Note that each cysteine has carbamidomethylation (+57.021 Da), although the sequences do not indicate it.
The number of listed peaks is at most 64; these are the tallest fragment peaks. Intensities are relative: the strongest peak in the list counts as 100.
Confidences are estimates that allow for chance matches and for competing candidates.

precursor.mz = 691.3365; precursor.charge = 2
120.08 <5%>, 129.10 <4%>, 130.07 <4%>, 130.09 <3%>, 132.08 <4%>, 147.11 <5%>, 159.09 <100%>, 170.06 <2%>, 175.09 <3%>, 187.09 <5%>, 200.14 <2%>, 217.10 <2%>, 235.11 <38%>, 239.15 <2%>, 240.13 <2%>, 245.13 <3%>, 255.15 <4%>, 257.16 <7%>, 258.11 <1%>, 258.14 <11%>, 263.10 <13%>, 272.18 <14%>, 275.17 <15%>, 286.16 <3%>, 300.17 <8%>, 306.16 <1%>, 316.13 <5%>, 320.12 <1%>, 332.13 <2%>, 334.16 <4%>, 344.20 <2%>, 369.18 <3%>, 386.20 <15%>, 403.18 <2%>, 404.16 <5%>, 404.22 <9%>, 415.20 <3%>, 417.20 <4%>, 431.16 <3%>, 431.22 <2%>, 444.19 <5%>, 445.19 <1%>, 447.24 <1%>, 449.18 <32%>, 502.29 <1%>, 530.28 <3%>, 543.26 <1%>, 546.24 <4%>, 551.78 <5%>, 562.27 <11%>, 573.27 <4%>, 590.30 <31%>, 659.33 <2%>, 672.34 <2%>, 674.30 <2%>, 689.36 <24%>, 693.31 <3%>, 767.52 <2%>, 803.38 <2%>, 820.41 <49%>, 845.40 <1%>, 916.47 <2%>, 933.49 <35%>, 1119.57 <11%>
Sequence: DFWLMVWEQK (99%)
Cleavages seen: 8 of 9 | Source protein: Tyrosine-protein phosphatase non-receptor type 9 (PTPN9, P43378) | Residues: 385-394 | Measured neutral mass: 1380.658 Da | Stretches of unproven order: D1-F2
Assignments: {"147.11": "y(1)", "275.17": "y(2)", "404.22": "y(3)", "590.30": "y(4)", "689.36": "y(5)", "820.41": "y(6)", "933.49": "y(7)", "1119.57": "y(8)", "263.10": "b(2)", "449.18": "b(3)", "562.27": "b(4)", "693.31": "b(5)", "129.10": "y(1)-18", "130.09": "y(1)-17", "257.16": "y(2)-18", "258.14": "y(2)-17", "386.20": "y(3)-18", "573.27": "y(4)-17", "672.34": "y(5)-17", "803.38": "y(6)-17", "916.47": "y(7)-17", "551.78": "y(8)-17(2+)", "235.11": "a(2)", "245.13": "int(LM)", "258.11": "int(EQ)", "272.18": "int(WL-28)", "286.16": "int(VW)", "300.17": "int(WL)", "306.16": "int(FW-28)", "316.13": "int(WE)", "334.16": "int(FW)", "344.20": "int(LMV)", "415.20": "int(VWE)", "417.20": "int(MVW)", "431.22": "int(WLM)", "444.19": "int(WEQ)", "447.24": "int(FWL)", "530.28": "int(WLMV)", "543.26": "int(VWEQ)", "546.24": "int(MVWE)", "120.08": "imm F", "159.09": "imm W"}

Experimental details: Sampled organism(s): Homo sapiens. The proteins had been digested by trypsin. Fragmentation used: HCD.